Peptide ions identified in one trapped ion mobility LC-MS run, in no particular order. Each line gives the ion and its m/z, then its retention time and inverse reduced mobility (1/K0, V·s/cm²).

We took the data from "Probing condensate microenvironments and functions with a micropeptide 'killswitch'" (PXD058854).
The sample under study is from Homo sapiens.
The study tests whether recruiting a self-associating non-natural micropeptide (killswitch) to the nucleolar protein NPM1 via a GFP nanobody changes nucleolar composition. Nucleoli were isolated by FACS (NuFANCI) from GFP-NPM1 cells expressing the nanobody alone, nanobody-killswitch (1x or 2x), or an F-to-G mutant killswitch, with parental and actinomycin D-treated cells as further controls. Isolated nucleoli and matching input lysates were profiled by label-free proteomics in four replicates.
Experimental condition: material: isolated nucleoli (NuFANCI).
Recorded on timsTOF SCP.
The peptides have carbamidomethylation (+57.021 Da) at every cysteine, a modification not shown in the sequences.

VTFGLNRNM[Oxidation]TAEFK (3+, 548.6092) RT 36.9 min; 1/K0 = 0.786
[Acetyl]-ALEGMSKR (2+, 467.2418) RT 20.3 min; 1/K0 = 0.812
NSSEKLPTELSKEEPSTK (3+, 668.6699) RT 20.6 min; 1/K0 = 0.902
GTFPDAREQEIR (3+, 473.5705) RT 20.5 min; 1/K0 = 0.767
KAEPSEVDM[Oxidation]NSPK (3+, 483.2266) RT 11.4 min; 1/K0 = 0.784
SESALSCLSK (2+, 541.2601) RT 22.1 min; 1/K0 = 0.836
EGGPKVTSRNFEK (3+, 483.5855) RT 13.2 min; 1/K0 = 0.791
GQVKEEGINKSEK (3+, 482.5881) RT 10.8 min; 1/K0 = 0.780
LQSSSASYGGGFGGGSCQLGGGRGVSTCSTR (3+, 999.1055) RT 26.2 min; 1/K0 = 1.039
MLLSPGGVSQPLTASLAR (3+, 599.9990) RT 46.0 min; 1/K0 = 0.873
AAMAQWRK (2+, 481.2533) RT 14.5 min; 1/K0 = 0.809
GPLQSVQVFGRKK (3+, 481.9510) RT 27.0 min; 1/K0 = 0.759
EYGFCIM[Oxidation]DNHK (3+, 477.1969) RT 31.0 min; 1/K0 = 0.759
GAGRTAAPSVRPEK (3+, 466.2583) RT 11.5 min; 1/K0 = 0.787
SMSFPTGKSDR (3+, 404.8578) RT 18.0 min; 1/K0 = 0.782
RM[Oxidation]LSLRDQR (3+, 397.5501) RT 15.0 min; 1/K0 = 0.737
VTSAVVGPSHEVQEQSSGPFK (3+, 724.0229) RT 26.3 min; 1/K0 = 0.950
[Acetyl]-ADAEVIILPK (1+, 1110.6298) RT 46.2 min; 1/K0 = 1.414
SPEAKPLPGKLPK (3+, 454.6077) RT 17.6 min; 1/K0 = 0.774
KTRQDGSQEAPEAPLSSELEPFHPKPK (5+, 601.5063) RT 30.0 min; 1/K0 = 0.858
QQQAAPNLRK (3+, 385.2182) RT 11.6 min; 1/K0 = 0.705
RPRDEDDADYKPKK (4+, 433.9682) RT 10.6 min; 1/K0 = 0.746
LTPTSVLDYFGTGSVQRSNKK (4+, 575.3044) RT 42.9 min; 1/K0 = 0.818
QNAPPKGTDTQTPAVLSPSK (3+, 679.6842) RT 21.0 min; 1/K0 = 0.833
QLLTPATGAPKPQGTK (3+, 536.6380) RT 21.4 min; 1/K0 = 0.857
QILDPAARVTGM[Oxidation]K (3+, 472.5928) RT 25.1 min; 1/K0 = 0.816
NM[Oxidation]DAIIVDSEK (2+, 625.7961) RT 22.2 min; 1/K0 = 0.916
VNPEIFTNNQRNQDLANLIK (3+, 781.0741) RT 42.0 min; 1/K0 = 0.962
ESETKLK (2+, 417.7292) RT 16.3 min; 1/K0 = 0.720
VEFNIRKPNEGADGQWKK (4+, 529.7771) RT 23.7 min; 1/K0 = 0.798
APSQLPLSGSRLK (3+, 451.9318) RT 25.4 min; 1/K0 = 0.782
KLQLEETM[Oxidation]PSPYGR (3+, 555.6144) RT 31.8 min; 1/K0 = 0.830
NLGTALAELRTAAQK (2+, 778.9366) RT 39.9 min; 1/K0 = 1.080
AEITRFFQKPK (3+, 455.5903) RT 26.4 min; 1/K0 = 0.729
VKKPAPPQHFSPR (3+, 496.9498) RT 13.3 min; 1/K0 = 0.737
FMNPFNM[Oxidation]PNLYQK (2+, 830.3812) RT 50.3 min; 1/K0 = 1.044
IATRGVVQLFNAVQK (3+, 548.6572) RT 40.0 min; 1/K0 = 0.808
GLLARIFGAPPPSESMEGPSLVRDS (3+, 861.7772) RT 50.5 min; 1/K0 = 0.982
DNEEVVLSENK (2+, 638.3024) RT 20.2 min; 1/K0 = 0.907
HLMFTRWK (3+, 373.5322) RT 25.9 min; 1/K0 = 0.689
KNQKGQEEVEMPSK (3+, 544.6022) RT 12.8 min; 1/K0 = 0.813
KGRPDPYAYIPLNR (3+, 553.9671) RT 31.3 min; 1/K0 = 0.754
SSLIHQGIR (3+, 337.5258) RT 17.1 min; 1/K0 = 0.686
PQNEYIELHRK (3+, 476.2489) RT 16.2 min; 1/K0 = 0.751
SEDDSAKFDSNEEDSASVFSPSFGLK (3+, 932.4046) RT 42.2 min; 1/K0 = 0.961